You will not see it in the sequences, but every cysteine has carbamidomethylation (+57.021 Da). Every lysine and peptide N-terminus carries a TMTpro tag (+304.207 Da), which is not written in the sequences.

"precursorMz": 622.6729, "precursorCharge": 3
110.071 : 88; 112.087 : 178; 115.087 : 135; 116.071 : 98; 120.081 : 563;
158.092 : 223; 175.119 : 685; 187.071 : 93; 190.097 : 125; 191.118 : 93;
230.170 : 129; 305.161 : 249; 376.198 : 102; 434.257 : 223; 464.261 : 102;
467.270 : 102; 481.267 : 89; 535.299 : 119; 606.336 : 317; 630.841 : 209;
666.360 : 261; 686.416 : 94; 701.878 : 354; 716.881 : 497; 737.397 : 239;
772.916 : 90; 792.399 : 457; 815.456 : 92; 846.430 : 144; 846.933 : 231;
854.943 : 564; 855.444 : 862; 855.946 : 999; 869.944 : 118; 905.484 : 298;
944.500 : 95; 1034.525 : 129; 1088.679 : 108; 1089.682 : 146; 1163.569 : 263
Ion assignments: 175.119 (y1) | 120.081 (F immonium) | 716.881 (y13²⁺) | 792.399 (y8) | 701.878 (b10²⁺) | 606.336 (y6) | 905.484 (y9) | 1163.569 (y11) | 666.360 (b9²⁺) | 305.161 (y2-NH3) | 737.397 (b11²⁺) | 158.092 (y1-NH3) | 434.257 (b1) | 630.841 (b8²⁺) | 112.087 (R-NH3 immonium) | 1034.525 (y10) | 535.299 (y5) | 376.198 (y3-NH3) | 464.261 (y4) | 944.500 (b5-NH3) | 686.416 (b3-NH3) | 187.071 (internal-GE) | 815.456 (b4-NH3) | 772.916 (b12²⁺) | 481.267 (b5²⁺)
Suggested sequence: ELREELGEAAAAFR
Assignment confidence: 0.99
Also possible: none
Elemental formula: C75[13C]7H133N21[15N]2O26; Theoretical neutral mass: 1864.9968 Da; Bonds covered: 11 of 13; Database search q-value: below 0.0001

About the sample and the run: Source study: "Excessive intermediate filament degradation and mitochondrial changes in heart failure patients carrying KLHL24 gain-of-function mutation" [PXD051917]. Biological source: Homo sapiens. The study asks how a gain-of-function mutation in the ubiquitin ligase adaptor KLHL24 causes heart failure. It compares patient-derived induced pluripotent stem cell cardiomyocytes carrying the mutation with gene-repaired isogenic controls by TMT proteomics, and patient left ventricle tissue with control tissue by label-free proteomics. Protein cleavage by trypsin. Instrument: Orbitrap Exploris 480; fragmentation: HCD.